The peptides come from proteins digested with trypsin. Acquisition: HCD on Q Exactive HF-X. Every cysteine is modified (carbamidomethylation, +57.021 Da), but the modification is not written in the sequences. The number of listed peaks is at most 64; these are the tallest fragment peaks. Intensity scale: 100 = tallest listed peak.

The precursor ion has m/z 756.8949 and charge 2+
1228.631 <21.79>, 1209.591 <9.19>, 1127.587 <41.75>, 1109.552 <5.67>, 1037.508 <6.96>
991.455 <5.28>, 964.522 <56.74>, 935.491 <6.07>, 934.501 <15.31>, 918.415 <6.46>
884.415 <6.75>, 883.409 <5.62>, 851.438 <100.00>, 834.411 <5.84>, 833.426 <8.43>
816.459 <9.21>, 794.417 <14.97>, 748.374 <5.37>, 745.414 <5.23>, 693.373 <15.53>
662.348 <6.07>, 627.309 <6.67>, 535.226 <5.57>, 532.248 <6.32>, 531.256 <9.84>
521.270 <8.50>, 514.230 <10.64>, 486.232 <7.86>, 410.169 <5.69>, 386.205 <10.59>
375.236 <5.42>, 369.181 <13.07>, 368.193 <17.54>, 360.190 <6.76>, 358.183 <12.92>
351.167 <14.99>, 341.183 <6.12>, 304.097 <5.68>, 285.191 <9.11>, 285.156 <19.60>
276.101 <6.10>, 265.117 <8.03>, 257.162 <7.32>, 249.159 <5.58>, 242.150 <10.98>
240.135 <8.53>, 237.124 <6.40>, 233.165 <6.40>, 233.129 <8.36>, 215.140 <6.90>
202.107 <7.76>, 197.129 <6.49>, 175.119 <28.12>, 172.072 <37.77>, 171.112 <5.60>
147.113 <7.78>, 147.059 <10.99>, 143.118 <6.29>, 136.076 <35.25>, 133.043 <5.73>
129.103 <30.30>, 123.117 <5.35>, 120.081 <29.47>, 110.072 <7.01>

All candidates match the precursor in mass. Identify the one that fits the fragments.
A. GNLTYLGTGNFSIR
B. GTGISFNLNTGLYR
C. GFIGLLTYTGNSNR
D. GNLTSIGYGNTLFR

Candidate A. Ion types: b and y; matched: 12 for A, 1 for B, 1 for C and 6 for D.

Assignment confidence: 99%
What each peak is: 120.081 is Imm-F | 136.076 is Imm-Y | 143.118 is int LG-28 | 171.112 is int LG | 172.072 is b2 | 175.119 is y1 | 197.129 is int LT-18 | 215.140 is int LT | 237.124 is int TY-28 | 257.162 is a3 | 265.117 is int TY | 285.156 is b3 | 368.193 is b4-18 | 369.181 is b4-17 | 375.236 is y3 | 386.205 is b4 | 531.256 is b5-18 | 662.348 is b6 | 693.373 is y6 | 794.417 is y7 | 833.426 is y8-18 | 834.411 is y8-17 | 851.438 is y8 | 964.522 is y9 | 1127.587 is y10 | 1228.631 is y11